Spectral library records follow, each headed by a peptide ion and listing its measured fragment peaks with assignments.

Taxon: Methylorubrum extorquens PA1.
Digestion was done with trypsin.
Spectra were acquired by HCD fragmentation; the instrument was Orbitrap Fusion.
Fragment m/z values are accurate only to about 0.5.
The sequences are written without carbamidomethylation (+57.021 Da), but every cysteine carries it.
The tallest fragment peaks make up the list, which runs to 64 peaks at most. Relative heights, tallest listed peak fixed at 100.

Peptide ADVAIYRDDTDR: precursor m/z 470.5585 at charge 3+
115.1	2	?
129.1	4	?
136.1	4	imm(Y)
141.1	14	?
143.1	4	?
157.1	4	?
158.0	3	?
159.0	11	a2
171.1	3	?
175.1	21	y1
185.1	3	?
187.1	12	b2
240.1	3	?
258.1	3	?
272.2	5	?
284.1	2	?
286.2	7	b3
303.2	9	?
311.2	2	?
339.4	2	?
345.3	2	?
354.3	3	?
359.3	3	?
389.5	3	?
391.2	10	y3
397.7	3	?
399.0	3	?
410.3	2	?
418.3	5	?
432.4	3	?
438.7	2	?
450.4	3	?
459.4	4	?
461.9	5	?
490.2	3	?
506.3	4	y4
510.6	2	?
524.6	2	?
527.5	47	y8++
528.4	5	?
547.4	4	?
550.3	5	?
554.0	4	?
559.1	9	?
563.1	100	y9++
580.5	3	?
603.6	4	?
604.3	2	y5-NH3
608.8	7	?
612.6	46	y10++
613.5	3	?
621.4	4	y5
670.2	28	y11++
694.5	3	?
714.6	3	?
727.4	2	?
734.6	4	?
735.7	3	?
760.5	3	?
863.7	3	?
879.6	4	?
880.5	3	?
923.6	4	?
950.5	4	?
Confidence: very strong, 99%

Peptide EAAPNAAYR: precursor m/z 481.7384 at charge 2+
127.2	2	?
129.1	6	?
136.1	3	imm(Y)
141.2	5	?
143.2	2	?
155.0	8	?
167.1	3	?
169.1	3	?
173.0	15	a2
174.4	3	?
175.1	7	y1
183.1	12	b2-H2O
184.0	4	?
186.1	2	?
201.0	25	b2
202.2	2	?
212.1	16	?
226.0	8	?
232.2	4	?
254.1	4	b3-H2O
266.2	2	?
272.3	3	b3
283.1	5	?
297.9	3	?
302.9	2	?
309.3	3	?
337.0	3	?
337.8	38	?
346.3	100	y6++
347.2	2	?
354.2	2	?
371.3	2	?
373.1	4	?
373.8	3	?
381.6	8	?
382.3	3	?
389.3	3	?
409.3	22	y3
420.3	2	?
432.2	2	?
437.2	3	?
446.7	2	?
455.2	3	?
464.4	3	?
486.4	3	?
490.3	2	?
505.2	2	?
506.4	2	?
522.9	2	?
536.4	5	b6-H2O
577.4	8	?
578.3	2	?
594.4	32	y5
595.4	5	y5 isotope
605.4	4	?
616.4	2	?
633.4	2	?
649.4	3	?
656.1	2	?
674.5	7	?
691.5	66	y6
692.4	14	y6 isotope
762.5	13	y7
763.5	4	y7 isotope
Confidence: very strong, 99%

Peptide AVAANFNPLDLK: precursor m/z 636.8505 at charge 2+
115.2	12	?
120.1	10	imm(F)
128.9	9	?
143.1	100	a2
147.0	14	y1
171.0	71	b2
186.3	14	?
196.3	11	?
197.1	14	?
223.0	12	?
242.1	59	b3
244.0	18	?
257.2	19	?
260.1	23	y2
261.9	14	?
270.2	29	?
286.3	15	?
287.2	65	?
313.2	14	b4
328.6	11	?
339.3	14	?
343.3	13	?
348.1	11	?
354.3	9	?
358.2	17	y3-NH3
384.3	14	?
388.3	9	?
410.2	9	b5-NH3
428.3	14	?
434.2	9	?
441.2	9	?
456.5	10	?
476.3	9	?
480.9	12	y8++
486.3	9	?
514.5	10	?
536.2	10	?
585.4	64	y5
594.1	16	?
596.2	11	?
604.8	11	?
607.1	9	?
617.1	15	?
628.3	17	?
632.8	11	?
682.5	9	y6-NH3
699.6	70	y6
704.3	11	?
734.6	8	?
737.4	9	?
746.4	9	?
782.4	9	?
784.6	13	?
798.5	13	?
813.6	12	?
817.1	8	?
835.3	20	?
846.6	21	y7
875.0	27	?
905.3	11	?
960.7	11	y8
961.6	9	?
1031.8	18	y9
1102.9	40	y10
Confidence: very strong, 99%

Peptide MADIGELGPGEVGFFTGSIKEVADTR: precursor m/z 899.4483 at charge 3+
201.1	7	?
203.0	7	?
271.0	8	?
276.2	50	y2
300.1	8	b3-H2O
318.2	46	b3
403.3	28	a4
428.3	7	?
431.4	12	b4
469.5	7	?
486.4	8	?
488.3	14	b5
504.2	14	?
523.5	10	?
528.5	10	?
531.2	8	?
538.6	7	y10++
560.5	7	?
561.4	8	y5
574.8	8	?
582.8	7	?
589.4	8	?
599.9	17	?
615.5	8	?
617.6	12	?
618.5	11	?
637.6	28	y18+++
640.3	10	?
662.7	7	y12++
685.6	16	?
689.4	8	?
690.6	10	y6
694.5	8	?
702.3	7	?
730.5	10	b7
739.5	7	?
754.0	10	?
764.9	19	y14++
769.4	7	b8-H2O
784.5	7	?
788.7	11	?
814.1	8	y15++
818.6	9	y7
828.7	8	?
837.4	7	?
863.7	8	?
866.7	12	?
878.5	7	y16++
879.1	7	?
882.3	8	?
955.9	77	y18++
956.7	10	?
984.4	100	y19++
985.3	31	?
987.0	9	?
1031.8	19	y20-H2O++
1041.2	52	?
1072.0	7	?
1133.9	62	y22++
1134.6	7	?
1176.9	9	y11
1190.8	9	?
1528.0	9	y14
1692.1	11	?
Confidence: very strong, 99%